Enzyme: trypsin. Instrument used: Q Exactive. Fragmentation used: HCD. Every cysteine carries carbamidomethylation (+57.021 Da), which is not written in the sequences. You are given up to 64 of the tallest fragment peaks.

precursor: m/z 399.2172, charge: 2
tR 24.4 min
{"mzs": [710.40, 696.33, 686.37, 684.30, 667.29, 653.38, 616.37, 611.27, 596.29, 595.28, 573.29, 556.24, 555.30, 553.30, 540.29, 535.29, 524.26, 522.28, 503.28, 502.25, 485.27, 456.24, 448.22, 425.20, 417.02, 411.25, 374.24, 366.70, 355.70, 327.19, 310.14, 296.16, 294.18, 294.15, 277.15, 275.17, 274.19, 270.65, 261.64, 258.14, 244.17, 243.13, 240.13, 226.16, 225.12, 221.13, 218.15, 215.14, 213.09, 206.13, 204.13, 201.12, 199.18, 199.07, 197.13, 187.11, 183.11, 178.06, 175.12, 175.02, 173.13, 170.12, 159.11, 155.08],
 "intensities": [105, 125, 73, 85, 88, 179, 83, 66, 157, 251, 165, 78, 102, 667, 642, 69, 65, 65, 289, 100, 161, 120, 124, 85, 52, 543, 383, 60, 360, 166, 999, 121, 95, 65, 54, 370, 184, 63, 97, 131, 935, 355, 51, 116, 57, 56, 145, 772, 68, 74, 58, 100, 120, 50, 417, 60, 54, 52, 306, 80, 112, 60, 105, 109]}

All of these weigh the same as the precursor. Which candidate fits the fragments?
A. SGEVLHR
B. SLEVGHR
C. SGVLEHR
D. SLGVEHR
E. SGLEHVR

Pick E, SGLEHVR. Matched b and y ions by option: 5 for A, 4 for B, 5 for C, 7 for D and 11 for E.

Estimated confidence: 99%
Peaks accounted for: 175.12 [y1], 240.13 [b3-H2O], 258.14 [b3], 261.64 [y4-H2O²⁺], 270.65 [y4²⁺], 274.19 [y2], 327.19 [y5²⁺], 355.70 [y6²⁺], 411.25 [y3], 522.28 [y4-H2O], 524.26 [b5], 540.29 [y4], 653.38 [y5], 710.40 [y6]